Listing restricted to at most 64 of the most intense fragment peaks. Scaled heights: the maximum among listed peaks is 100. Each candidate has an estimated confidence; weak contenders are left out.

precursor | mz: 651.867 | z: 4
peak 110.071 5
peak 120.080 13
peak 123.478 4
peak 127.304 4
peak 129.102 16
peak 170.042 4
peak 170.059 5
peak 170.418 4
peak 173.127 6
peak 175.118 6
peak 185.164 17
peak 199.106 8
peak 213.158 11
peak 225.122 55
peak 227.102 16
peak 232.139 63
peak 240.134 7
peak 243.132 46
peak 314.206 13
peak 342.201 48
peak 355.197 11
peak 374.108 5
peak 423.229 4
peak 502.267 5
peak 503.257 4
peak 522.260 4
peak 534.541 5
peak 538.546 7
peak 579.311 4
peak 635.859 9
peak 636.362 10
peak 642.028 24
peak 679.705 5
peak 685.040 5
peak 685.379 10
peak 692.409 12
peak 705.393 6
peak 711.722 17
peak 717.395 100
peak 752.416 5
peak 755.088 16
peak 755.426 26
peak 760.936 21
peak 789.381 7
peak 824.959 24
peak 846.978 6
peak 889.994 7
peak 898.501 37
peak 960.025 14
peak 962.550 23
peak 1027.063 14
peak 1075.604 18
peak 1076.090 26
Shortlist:
1) [Acetyl]-SLVIPEKFQHILRVLNTNIDGR - very strong
Formula: C117H194N34O33
Monoisotopic mass: 2603.4548 Da
From protein: Small ribosomal subunit protein uS13 (RPS18, P62269)
Residues: 2-23
Species: Homo sapiens
Order taken from the database: S1-L2, R13-L15, N16-D20
Fragment annotation: 175.118: y1; 232.139: y2; 789.381: y7; 579.311: y10++; 635.859: y11++; 692.409: y12++; 760.936: y13++; 824.959: y14++; 898.501: y15++; 962.550: y16++; 642.028: y16+++; 1027.063: y17++; 685.040: y17+++; 1075.604: y18++; 717.395: y18+++; 755.088: y19+++; 243.132: b2; 342.201: b3; 752.416: y13-NH3++; 889.994: y15-NH3++; 225.122: b2-H2O; 314.206: a3; 185.164: int(LV-CO); 199.106: int(PE-CO); 213.158: int(LV); 227.102: int(PE); 355.197: int(PEK); 502.267: int(PEKF); 110.071: immonium H; 120.080: immonium F; 636.362: y11++ isotope; 685.379: y17+++ isotope; 755.426: y19+++ isotope

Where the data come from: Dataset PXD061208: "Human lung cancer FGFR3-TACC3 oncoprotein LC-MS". Sampled organism(s): Homo sapiens. Sample conditions: strain: A549; material: cell lysate immunoprecipitate; extract: anti-FLAG immunoprecipitation. The digesting enzyme was trypsin. Spectra from Orbitrap Exploris 480, fragmentation method HCD.